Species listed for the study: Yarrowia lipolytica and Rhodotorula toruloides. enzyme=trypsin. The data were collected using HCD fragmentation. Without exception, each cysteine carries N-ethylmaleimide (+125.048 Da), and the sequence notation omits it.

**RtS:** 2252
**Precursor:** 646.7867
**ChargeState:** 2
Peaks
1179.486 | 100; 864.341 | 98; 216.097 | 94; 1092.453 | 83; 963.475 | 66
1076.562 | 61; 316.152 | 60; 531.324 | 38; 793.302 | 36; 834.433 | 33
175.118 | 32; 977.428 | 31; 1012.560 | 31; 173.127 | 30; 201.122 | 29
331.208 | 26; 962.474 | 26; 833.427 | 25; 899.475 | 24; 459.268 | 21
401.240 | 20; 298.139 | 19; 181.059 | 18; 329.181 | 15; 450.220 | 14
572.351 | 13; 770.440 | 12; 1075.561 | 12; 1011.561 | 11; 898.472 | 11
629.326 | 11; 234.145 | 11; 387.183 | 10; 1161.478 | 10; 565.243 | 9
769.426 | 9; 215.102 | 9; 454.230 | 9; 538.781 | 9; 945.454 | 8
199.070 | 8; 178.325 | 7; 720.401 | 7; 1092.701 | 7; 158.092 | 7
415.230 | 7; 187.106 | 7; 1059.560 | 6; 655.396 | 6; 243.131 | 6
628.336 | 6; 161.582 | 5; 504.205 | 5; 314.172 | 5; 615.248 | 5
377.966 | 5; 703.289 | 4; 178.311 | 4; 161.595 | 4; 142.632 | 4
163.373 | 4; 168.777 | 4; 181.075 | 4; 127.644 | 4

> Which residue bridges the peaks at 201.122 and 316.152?
Gap of 115.030 observed, consistent with residue mass 115.027 for aspartate (D).

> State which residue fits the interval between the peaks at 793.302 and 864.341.
The residue mass of alanine (A) is 71.037, which matches the gap of 71.039.

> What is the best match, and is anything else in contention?
#1 ISDIACDSESK (prob. 99%)

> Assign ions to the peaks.
173.127 -> a2 | 201.122 -> b2 | 234.145 -> y2 | 298.139 -> b3-H2O | 316.152 -> b3 | 450.220 -> y4 | 565.243 -> y5 | 793.302 -> y6 | 864.341 -> y7 | 977.428 -> y8 | 1092.453 -> y9 | 1161.478 -> y10-H2O | 1179.486 -> y10

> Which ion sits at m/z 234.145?
The ion y2 gives the peak at m/z 234.145; it corresponds to the last 2 residues (SK), charge 1+.

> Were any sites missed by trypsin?
It has none.

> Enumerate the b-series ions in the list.
b2 and b3.